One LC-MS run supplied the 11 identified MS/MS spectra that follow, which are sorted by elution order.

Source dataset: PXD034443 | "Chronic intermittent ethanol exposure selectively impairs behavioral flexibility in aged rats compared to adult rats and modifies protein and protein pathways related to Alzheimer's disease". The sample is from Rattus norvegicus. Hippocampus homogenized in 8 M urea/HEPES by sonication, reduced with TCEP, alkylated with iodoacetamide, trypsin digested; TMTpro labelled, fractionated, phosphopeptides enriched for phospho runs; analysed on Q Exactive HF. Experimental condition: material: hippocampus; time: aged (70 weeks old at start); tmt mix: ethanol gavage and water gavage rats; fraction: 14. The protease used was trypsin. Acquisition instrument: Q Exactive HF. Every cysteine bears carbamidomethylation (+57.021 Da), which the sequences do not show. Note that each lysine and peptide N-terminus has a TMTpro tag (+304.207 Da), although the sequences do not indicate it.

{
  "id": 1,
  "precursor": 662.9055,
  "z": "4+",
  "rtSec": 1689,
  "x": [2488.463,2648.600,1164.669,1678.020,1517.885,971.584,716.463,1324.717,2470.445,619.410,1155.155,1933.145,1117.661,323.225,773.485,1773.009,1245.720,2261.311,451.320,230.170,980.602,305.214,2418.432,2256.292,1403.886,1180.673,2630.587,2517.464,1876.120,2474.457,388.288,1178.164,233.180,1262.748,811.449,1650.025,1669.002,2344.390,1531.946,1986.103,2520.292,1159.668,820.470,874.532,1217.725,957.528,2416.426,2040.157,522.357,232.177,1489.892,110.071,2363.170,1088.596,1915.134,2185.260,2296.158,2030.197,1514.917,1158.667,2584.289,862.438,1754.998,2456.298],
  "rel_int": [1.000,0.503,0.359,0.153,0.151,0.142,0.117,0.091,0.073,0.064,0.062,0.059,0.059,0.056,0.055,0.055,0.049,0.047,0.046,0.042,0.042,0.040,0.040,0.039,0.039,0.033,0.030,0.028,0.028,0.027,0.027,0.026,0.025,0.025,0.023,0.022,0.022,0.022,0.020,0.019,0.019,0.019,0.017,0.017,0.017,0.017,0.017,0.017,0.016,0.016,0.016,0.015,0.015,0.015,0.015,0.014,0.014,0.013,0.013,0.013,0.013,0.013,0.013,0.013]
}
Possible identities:
1. NKEHQKPTGPPAK, probability 99%
Precursor error: +0.5 ppm
Explained intensity: 38%
Explained peaks: 451.32 [y1+], 522.36 [y2+], 619.41 [y3+], 716.46 [y4+], 773.49 [y5+], 874.53 [y6+], 971.58 [y7+], 1403.89 [y8+], 1531.95 [y9+], 1669.00 [y10+], 980.60 [b3+], 1117.66 [b4+], 1245.72 [b5+], 1678.02 [b6+], 1876.12 [b8+], 1933.15 [b9+], 2030.20 [b10+], 1514.92 [y9-NH3+], 1915.13 [b9-H2O+], 1217.73 [a5+], 1650.03 [a6+], 2648.60 [p+], 110.07 [imm(H)], 305.21 [whole tag]

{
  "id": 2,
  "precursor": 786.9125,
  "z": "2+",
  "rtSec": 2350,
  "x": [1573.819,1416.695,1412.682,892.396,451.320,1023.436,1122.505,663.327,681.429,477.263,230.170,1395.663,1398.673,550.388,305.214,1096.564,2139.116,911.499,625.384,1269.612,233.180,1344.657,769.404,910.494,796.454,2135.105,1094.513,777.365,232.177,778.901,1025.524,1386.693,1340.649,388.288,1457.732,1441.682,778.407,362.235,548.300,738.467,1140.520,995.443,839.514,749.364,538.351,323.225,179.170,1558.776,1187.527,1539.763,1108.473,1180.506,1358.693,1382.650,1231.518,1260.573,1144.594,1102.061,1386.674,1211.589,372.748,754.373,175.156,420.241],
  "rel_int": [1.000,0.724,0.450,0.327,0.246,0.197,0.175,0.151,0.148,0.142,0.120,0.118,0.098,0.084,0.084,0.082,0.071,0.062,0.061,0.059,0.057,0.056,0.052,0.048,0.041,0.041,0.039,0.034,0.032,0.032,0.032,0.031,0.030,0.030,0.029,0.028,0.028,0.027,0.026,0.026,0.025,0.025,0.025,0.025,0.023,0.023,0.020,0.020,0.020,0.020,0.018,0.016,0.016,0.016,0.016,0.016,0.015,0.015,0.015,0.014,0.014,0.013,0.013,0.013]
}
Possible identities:
1. GDADNDMVK, probability 99%
Precursor error: -0.4 ppm
Explained intensity: 35%
Explained peaks: 451.32 [y1+], 550.39 [y2+], 681.43 [y3+], 796.45 [y4+], 910.49 [y5+], 1025.52 [y6+], 1096.56 [y7+], 1211.59 [y8+], 362.24 [b1+], 477.26 [b2+], 548.30 [b3+], 663.33 [b4+], 777.37 [b5+], 892.40 [b6+], 1023.44 [b7+], 1122.51 [b8+], 995.44 [a7+], 1094.51 [a8+], 778.41 [p-NH3++], 305.21 [whole tag]

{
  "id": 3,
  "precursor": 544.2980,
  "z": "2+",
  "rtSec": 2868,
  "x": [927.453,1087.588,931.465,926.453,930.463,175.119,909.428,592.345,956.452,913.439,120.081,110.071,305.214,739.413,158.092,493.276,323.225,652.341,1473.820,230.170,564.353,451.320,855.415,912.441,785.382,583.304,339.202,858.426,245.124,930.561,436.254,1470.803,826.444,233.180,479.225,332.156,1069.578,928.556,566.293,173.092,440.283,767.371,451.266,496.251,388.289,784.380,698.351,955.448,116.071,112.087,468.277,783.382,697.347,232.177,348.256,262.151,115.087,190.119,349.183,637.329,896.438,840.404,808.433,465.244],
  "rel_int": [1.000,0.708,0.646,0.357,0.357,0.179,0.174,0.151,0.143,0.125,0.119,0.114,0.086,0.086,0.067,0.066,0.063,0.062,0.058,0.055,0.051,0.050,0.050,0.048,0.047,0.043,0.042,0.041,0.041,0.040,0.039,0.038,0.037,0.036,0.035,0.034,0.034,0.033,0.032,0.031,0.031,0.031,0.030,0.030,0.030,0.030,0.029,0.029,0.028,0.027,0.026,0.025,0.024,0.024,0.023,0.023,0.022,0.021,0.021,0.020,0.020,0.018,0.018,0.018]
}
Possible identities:
1. MGVFSSR, probability 99%
Precursor error: -0.2 ppm
Explained intensity: 31%
Explained peaks: 175.12 [y1+], 262.15 [y2+], 349.18 [y3+], 496.25 [y4+], 652.34 [y6+], 436.25 [b1+], 493.28 [b2+], 592.35 [b3+], 739.41 [b4+], 826.44 [b5+], 158.09 [y1-NH3+], 245.12 [y2-NH3+], 332.16 [y3-NH3+], 479.23 [y4-NH3+], 808.43 [b5-H2O+], 564.35 [a3+], 1087.59 [p+], 112.09 [imm(R-NH3)], 120.08 [imm(F)], 305.21 [whole tag]

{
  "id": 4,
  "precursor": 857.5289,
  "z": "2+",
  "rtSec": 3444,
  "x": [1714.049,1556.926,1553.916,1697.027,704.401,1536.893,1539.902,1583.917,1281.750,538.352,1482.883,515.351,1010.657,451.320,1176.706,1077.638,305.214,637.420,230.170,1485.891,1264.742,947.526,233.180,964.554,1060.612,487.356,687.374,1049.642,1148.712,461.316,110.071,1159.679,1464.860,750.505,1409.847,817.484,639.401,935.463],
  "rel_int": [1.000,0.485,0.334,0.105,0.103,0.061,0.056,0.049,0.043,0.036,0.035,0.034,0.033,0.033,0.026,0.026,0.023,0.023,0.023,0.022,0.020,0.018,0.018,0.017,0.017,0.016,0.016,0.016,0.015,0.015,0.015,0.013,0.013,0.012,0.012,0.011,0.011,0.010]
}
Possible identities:
1. RQDLFIVSK, probability 90%
Precursor error: -0.1 ppm
Explained intensity: 52%
Explained peaks: 451.32 [y1+], 538.35 [y2+], 637.42 [y3+], 750.51 [y4+], 1010.66 [y6+], 461.32 [b1+], 704.40 [b3+], 817.48 [b4+], 964.55 [b5+], 1077.64 [b6+], 1176.71 [b7+], 687.37 [b3-NH3+], 947.53 [b5-NH3+], 1060.61 [b6-NH3+], 1159.68 [b7-NH3+], 1049.64 [a6+], 1148.71 [a7+], 1714.05 [p+], 305.21 [whole tag]

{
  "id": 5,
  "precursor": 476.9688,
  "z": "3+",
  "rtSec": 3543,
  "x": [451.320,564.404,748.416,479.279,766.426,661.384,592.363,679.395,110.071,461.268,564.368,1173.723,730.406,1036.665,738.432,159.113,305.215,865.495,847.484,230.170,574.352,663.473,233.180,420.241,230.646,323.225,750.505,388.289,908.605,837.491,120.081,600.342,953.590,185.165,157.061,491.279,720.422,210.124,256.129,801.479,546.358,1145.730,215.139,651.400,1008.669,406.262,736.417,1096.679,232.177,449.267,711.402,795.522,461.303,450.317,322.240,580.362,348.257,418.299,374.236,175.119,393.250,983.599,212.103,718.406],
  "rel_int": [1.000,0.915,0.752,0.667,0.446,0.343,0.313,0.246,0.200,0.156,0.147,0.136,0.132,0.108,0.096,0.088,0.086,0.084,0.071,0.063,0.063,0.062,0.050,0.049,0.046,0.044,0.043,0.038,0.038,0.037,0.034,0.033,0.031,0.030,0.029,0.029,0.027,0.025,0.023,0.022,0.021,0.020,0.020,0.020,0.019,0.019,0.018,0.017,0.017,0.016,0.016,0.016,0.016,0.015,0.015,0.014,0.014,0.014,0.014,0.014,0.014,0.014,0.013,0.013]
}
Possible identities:
1. SSISSVLK, probability 99%
Precursor error: +0.1 ppm
Explained intensity: 77%
Explained peaks: 451.32 [y1+], 564.40 [y2+], 663.47 [y3+], 750.51 [y4+], 479.28 [b2+], 592.36 [b3+], 679.40 [b4+], 766.43 [b5+], 865.50 [b6+], 461.27 [b2-H2O+], 574.35 [b3-H2O+], 661.38 [b4-H2O+], 748.42 [b5-H2O+], 847.48 [b6-H2O+], 564.37 [a3+], 651.40 [a4+], 738.43 [a5+], 305.22 [whole tag]

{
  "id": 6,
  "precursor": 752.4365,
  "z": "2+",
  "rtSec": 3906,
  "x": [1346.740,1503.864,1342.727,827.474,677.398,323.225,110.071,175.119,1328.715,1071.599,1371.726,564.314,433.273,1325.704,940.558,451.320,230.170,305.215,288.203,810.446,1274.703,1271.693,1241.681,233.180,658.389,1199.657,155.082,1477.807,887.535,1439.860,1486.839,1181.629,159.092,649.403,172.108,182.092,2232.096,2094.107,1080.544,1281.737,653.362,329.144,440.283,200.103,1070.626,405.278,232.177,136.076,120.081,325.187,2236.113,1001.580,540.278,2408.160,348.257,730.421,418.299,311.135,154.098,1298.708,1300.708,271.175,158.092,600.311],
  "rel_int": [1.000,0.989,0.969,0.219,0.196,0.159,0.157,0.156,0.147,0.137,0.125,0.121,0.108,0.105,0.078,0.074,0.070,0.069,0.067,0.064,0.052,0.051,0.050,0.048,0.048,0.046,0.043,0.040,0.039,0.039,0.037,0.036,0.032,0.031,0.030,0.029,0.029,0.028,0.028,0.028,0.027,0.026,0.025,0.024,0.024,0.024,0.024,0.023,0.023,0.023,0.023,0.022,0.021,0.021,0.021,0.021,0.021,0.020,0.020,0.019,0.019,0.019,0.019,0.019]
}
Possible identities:
1. QMLPLNTNIR, probability 99%
Precursor error: +1.4 ppm
Explained intensity: 39%
Explained peaks: 175.12 [y1+], 288.20 [y2+], 730.42 [y6+], 827.47 [y7+], 940.56 [y8+], 1071.60 [y9+], 433.27 [b1+], 564.31 [b2+], 677.40 [b3+], 887.54 [b5+], 1001.58 [b6+], 158.09 [y1-NH3+], 271.18 [y2-NH3+], 600.31 [y5-NH3+], 810.45 [y7-NH3+], 405.28 [a1+], 649.40 [a3+], 1503.86 [p+], 325.19 [internal PLN], 540.28 [internal PLNTN], 653.36 [internal PLNTNI], 305.22 [whole tag]

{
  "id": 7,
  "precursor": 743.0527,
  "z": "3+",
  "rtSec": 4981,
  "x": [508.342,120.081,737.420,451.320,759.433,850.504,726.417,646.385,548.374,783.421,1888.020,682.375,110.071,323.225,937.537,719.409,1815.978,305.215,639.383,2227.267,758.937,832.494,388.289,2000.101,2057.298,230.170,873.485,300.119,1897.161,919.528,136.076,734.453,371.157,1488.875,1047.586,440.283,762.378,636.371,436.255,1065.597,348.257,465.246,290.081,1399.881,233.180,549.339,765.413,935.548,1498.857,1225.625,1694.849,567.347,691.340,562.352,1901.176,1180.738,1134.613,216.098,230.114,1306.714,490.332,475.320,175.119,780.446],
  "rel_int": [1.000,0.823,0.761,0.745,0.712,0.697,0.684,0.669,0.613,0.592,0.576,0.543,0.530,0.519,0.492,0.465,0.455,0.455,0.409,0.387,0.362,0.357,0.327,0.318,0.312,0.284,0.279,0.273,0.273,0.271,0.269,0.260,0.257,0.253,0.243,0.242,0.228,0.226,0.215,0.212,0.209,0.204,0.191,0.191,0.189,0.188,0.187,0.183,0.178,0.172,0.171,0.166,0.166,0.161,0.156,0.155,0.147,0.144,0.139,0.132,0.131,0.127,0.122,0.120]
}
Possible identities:
1. MLSTLSQCEFSMGK, probability 99%
Precursor error: +0.8 ppm
Explained intensity: 41%
Explained peaks: 451.32 [y1+], 508.34 [y2+], 639.38 [y3+], 726.42 [y4+], 873.49 [y5+], 436.26 [b1+], 549.34 [b2+], 636.37 [b3+], 737.42 [b4+], 850.50 [b5+], 937.54 [b6+], 1065.60 [b7+], 1225.63 [b8+], 490.33 [y2-H2O+], 719.41 [b4-H2O+], 832.49 [b5-H2O+], 919.53 [b6-H2O+], 1047.59 [b7-H2O+], 120.08 [imm(F)], 305.22 [whole tag]

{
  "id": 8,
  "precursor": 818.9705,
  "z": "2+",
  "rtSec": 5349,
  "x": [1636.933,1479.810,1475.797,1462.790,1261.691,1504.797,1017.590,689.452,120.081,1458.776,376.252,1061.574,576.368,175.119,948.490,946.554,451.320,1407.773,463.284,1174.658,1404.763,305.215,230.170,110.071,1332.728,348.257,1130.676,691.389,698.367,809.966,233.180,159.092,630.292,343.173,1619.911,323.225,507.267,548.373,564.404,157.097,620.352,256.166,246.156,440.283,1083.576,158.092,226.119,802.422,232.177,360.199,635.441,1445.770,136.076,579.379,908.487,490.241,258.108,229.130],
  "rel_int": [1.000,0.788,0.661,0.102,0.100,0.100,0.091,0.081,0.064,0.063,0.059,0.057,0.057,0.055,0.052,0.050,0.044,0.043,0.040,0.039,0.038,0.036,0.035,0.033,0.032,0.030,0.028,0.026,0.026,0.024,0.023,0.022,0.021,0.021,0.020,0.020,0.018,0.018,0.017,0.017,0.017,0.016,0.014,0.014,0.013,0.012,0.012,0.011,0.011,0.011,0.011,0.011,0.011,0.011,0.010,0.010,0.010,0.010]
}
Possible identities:
1. ASLLEQALFNAR, probability 99%
Precursor error: -0.3 ppm
Explained intensity: 48%
Explained peaks: 175.12 [y1+], 246.16 [y2+], 360.20 [y3+], 507.27 [y4+], 620.35 [y5+], 691.39 [y6+], 948.49 [y8+], 1061.57 [y9+], 1174.66 [y10+], 1261.69 [y11+], 376.25 [b1+], 463.28 [b2+], 576.37 [b3+], 689.45 [b4+], 946.55 [b6+], 1017.59 [b7+], 1130.68 [b8+], 158.09 [y1-NH3+], 229.13 [y2-NH3+], 343.17 [y3-NH3+], 490.24 [y4-NH3+], 802.42 [y7-NH3+], 348.26 [a1+], 548.37 [a3+], 809.97 [p-H2O++], 1636.93 [p+], 120.08 [imm(F)], 305.22 [whole tag]

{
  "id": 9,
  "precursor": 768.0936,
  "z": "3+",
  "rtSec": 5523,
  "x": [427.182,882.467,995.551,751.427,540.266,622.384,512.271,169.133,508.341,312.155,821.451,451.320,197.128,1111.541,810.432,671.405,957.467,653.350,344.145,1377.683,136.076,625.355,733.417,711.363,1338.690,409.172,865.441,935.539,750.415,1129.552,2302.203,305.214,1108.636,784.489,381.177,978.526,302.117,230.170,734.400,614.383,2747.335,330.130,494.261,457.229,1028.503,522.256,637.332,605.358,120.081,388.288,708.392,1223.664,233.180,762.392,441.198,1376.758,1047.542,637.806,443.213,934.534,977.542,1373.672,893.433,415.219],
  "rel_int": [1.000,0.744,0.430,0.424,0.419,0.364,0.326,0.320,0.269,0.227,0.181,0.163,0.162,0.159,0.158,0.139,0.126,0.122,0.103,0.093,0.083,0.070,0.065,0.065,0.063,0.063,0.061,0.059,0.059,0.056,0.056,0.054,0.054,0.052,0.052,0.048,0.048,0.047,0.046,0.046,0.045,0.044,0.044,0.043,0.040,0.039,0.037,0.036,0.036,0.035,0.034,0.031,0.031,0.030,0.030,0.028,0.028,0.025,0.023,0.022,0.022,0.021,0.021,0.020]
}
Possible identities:
1. YNEVM[Oxidation]ATYLLLGYK, probability 90%
Precursor error: +0.6 ppm
Explained intensity: 15%
Explained peaks: 451.32 [y1+], 614.38 [y2+], 671.41 [y3+], 784.49 [y4+], 711.36 [b3+], 810.43 [b4+], 957.47 [b5+], 1028.50 [b6+], 1129.55 [b7+], 1111.54 [b7-H2O+], 136.08 [imm(Y)], 305.21 [whole tag]

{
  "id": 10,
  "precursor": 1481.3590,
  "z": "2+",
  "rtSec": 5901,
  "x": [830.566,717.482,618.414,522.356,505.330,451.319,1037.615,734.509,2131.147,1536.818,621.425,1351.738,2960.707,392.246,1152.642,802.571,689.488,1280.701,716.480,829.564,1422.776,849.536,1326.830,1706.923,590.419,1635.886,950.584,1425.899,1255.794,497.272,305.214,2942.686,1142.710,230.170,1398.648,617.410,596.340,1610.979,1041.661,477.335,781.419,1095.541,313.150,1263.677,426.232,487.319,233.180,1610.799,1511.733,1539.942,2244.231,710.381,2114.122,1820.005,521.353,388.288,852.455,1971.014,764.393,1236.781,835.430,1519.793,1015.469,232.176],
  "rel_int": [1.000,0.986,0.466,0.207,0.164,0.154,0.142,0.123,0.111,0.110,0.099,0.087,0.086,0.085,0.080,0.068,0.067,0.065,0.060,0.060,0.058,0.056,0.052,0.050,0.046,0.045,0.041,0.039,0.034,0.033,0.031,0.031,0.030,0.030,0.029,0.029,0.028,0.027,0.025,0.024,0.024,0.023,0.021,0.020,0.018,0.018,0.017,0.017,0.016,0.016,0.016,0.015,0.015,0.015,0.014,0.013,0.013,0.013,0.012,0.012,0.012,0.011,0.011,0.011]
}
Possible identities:
1. SLLVIPNTLAVNAAQDSTDLVAK, probability 99%
Precursor error: -0.3 ppm
Explained intensity: 87%
Explained peaks: 451.32 [y1+], 522.36 [y2+], 621.43 [y3+], 734.51 [y4+], 849.54 [y5+], 950.58 [y6+], 1037.62 [y7+], 1152.64 [y8+], 1280.70 [y9+], 1351.74 [y10+], 1422.78 [y11+], 1536.82 [y12+], 1635.89 [y13+], 1706.92 [y14+], 1820.01 [y15+], 392.25 [b1+], 505.33 [b2+], 618.41 [b3+], 717.48 [b4+], 830.57 [b5+], 1041.66 [b7+], 1142.71 [b8+], 1255.79 [b9+], 1326.83 [b10+], 1425.90 [b11+], 1539.94 [b12+], 1610.98 [b13+], 1263.68 [y9-NH3+], 1519.79 [y12-NH3+], 2114.12 [y18-H2O+], 487.32 [b2-H2O+], 477.34 [a2+], 590.42 [a3+], 689.49 [a4+], 802.57 [a5+], 313.15 [internal PNT], 426.23 [internal IPNT], 497.27 [internal PNTLA], 596.34 [internal PNTLAV], 305.21 [whole tag]

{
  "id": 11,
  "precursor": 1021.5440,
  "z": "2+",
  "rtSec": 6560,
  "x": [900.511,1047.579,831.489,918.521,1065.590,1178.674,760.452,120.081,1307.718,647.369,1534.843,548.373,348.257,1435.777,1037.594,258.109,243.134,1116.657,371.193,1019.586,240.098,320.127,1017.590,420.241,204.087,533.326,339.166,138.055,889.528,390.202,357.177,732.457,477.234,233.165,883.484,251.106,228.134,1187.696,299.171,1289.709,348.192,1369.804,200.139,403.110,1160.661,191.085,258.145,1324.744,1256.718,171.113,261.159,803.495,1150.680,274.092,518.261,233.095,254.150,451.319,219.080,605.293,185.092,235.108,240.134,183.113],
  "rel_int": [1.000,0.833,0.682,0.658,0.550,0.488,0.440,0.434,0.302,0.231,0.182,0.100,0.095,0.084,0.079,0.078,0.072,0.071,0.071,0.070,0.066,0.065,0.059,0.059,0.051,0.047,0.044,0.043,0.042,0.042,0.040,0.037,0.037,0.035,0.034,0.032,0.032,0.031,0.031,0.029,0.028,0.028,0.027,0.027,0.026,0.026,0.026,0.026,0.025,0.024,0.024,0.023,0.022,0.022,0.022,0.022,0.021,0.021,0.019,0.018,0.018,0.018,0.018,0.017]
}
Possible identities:
1. DINLASFIEQVAVSMT, probability 99%
Precursor error: +0.4 ppm
Explained intensity: 90%
Explained peaks: 251.11 [y2+], 420.24 [b1+], 533.33 [b2+], 647.37 [b3+], 760.45 [b4+], 831.49 [b5+], 918.52 [b6+], 1065.59 [b7+], 1178.67 [b8+], 1307.72 [b9+], 1435.78 [b10+], 1534.84 [b11+], 233.10 [y2-H2O+], 320.13 [y3-H2O+], 900.51 [b6-H2O+], 1047.58 [b7-H2O+], 1160.66 [b8-H2O+], 1289.71 [b9-H2O+], 732.46 [a4+], 803.50 [a5+], 1037.59 [a7+], 1150.68 [a8+], 171.11 [internal VA], 191.09 [internal SM-CO], 200.14 [internal IN-CO], 219.08 [internal SM], 228.13 [internal IN], 233.17 [internal FI-CO], 235.11 [internal SF], 240.10 [internal EQ-H2O], 240.13 [internal AVS-H2O], 243.13 [internal IE], 258.11 [internal EQ], 258.15 [internal AVS], 261.16 [internal FI], 299.17 [internal NLA], 339.17 [internal EQV-H2O], 348.19 [internal SFI], 357.18 [internal EQV], 371.19 [internal IEQ], 390.20 [internal FIE], 477.23 [internal SFIE], 518.26 [internal FIEQ], 120.08 [imm(F)]